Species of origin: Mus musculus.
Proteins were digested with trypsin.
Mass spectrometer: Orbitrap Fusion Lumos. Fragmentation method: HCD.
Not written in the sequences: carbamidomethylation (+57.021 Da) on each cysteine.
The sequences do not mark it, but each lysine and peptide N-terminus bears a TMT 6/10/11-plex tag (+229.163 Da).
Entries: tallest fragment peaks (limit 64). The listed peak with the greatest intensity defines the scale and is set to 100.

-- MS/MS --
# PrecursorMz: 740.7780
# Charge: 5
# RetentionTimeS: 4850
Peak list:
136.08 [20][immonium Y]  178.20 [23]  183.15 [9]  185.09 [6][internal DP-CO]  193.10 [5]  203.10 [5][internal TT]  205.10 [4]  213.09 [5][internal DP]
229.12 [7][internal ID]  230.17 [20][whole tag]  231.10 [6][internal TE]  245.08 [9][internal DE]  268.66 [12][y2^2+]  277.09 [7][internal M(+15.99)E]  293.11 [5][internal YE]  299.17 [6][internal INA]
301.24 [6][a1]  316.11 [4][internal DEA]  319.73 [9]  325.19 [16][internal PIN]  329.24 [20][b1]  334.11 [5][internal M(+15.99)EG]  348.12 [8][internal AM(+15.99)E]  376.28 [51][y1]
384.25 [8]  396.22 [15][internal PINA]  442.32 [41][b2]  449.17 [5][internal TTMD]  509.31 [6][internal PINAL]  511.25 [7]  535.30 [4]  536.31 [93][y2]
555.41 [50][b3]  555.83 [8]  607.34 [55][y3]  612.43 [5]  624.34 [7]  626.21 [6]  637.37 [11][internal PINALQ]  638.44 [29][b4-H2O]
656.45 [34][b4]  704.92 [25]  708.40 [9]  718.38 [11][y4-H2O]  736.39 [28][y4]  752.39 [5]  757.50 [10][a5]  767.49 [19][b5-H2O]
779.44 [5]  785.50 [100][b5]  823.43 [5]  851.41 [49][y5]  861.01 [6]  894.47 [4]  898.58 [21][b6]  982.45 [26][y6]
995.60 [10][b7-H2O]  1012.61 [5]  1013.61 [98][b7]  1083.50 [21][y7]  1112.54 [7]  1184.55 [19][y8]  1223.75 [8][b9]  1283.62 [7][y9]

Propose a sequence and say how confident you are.
VIITEIDPINALQAAM(+15.99)EGYEVTTMDEACK (confidence 0.99)

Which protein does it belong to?
Adenosylhomocysteinase (Ahcy, P50247), residues 239 to 267 (other genes whose proteins hold it: 2).

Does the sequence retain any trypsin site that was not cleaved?
The peptide contains none.

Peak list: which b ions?
b1, b2, b3, b4, b5, b6, b7 and b9.

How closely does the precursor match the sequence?
Calculated m/z: 740.7773; error: +1.0 ppm.